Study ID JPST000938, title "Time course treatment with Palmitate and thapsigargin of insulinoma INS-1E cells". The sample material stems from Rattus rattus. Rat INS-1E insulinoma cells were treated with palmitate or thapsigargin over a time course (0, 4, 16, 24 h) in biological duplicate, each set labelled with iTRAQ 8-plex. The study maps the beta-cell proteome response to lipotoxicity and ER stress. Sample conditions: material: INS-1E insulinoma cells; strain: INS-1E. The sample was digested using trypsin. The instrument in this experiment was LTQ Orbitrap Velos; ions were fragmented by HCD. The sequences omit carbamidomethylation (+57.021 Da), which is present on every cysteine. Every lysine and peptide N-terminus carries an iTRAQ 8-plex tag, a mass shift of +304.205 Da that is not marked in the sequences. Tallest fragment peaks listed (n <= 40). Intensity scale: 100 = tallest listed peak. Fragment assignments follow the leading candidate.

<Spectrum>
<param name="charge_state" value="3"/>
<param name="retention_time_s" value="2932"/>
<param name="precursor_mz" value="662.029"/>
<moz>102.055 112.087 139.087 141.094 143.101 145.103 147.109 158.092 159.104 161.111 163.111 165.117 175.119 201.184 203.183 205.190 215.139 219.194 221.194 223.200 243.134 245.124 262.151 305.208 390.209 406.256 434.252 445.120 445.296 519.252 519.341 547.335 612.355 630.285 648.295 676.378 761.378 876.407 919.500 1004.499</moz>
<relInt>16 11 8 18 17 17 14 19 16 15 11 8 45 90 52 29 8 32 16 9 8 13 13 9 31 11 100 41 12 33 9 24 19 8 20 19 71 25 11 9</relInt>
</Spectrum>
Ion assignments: 175.12 = y1 +R; 262.15 = y2 +S; 390.21 = y3 +Q; 519.25 = y4 +E; 648.30 = y5 +E; 761.38 = y6 +L; 876.41 = y7 +D; 434.25 = b1 +E; 547.34 = b2 +I; 676.38 = b3 +E; 612.36 = b5++ +KD; 158.09 = y1-NH3; 245.12 = y2-NH3; 630.29 = y5-H2O; 406.26 = a1; 519.34 = a2; 215.14 = int(IE-CO); 243.13 = int(IE); 102.06 = immonium E; 112.09 = immonium R-NH3; 305.21 = intact tag
Match: EIEKDLEEQSR
How sure: almost certain
Mods: only the fixed ones | Formula: C70[13C]14H142N22[15N]2O30 | Source protein: Adaptor protein, phosphotyrosine interacting with PH domain and leucine zipper 1 (Appl1, A0ABK0M7T7) | Protein positions: 670-680 | Measured neutral mass: 1983.065 Da